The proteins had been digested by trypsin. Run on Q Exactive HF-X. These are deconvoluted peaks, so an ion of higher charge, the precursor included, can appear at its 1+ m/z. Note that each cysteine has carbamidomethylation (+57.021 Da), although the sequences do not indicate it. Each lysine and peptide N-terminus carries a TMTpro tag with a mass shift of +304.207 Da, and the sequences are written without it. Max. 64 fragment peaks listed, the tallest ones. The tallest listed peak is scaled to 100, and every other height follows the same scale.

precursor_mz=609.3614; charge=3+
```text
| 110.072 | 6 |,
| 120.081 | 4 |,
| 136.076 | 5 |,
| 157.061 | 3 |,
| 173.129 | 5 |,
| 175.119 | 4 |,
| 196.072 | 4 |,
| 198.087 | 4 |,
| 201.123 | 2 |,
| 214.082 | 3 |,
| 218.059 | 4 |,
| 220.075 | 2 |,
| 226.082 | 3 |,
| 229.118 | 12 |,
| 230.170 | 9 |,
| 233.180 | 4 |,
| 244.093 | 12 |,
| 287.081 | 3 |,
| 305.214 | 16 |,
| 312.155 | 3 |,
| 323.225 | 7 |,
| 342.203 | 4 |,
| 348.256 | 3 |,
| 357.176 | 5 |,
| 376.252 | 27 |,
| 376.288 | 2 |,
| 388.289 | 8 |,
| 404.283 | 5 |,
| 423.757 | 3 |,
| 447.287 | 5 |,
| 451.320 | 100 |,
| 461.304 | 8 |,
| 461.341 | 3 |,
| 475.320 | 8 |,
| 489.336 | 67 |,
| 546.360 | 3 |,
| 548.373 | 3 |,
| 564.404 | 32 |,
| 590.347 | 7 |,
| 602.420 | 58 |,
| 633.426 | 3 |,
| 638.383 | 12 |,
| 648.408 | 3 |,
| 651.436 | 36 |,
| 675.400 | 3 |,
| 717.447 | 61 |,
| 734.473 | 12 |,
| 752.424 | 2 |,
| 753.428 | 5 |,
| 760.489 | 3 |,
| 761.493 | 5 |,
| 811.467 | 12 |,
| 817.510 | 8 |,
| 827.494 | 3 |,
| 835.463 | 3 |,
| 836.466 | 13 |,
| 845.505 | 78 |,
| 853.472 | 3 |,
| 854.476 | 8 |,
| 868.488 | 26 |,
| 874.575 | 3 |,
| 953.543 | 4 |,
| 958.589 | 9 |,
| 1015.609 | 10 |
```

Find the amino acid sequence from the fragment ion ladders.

The precursor m/z of 609.3614 at charge 3+ translates to a neutral mass of 1825.062 Da.

We read the y series from the C-terminus, starting from water plus a proton (19.018):
y1 451.320: +432.302 = K(+304.21)
y2 564.404: +113.084 = L/I
y3 651.436: +87.032 = S
y4 811.467: +160.031 = C(+57.02)
y5 868.488: +57.021 = G
What is left from the last y ion to MH+: 957.58 = an unassigned stretch

In the b series, reading runs from the N-terminus and begins at a proton (1.007):
b1 376.252: +375.245 = A with the terminal +304.21
b2 489.336: +113.084 = L/I
b3 602.420: +113.084 = L/I
b4 717.447: +115.027 = D
b5 845.505: +128.058 = Q
b6 958.589: +113.084 = L/I
b7 1015.609: +57.020 = G

The matching peptide is AILDQLGCSIK; 1825.063 Da is its calculated mass. The mass differences alone cannot distinguish L from I.

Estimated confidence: 99%
Interpreted peaks: 173.13 = internal SI-CO, 201.12 = internal SI, 218.06 = internal GC, 229.12 = internal LD, 244.09 = internal DQ, 305.21 = whole tag, 342.20 = internal ILD, 348.26 = a1, 357.18 = internal LDQ, 376.25 = b1, 451.32 = y1, 461.34 = a2, 489.34 = b2, 564.40 = y2, 602.42 = b3, 633.43 = y3-H2O, 651.44 = y3, 717.45 = b4, 811.47 = y4, 817.51 = a5, 827.49 = b5-H2O, 845.51 = b5, 868.49 = y5, 958.59 = b6, 1015.61 = b7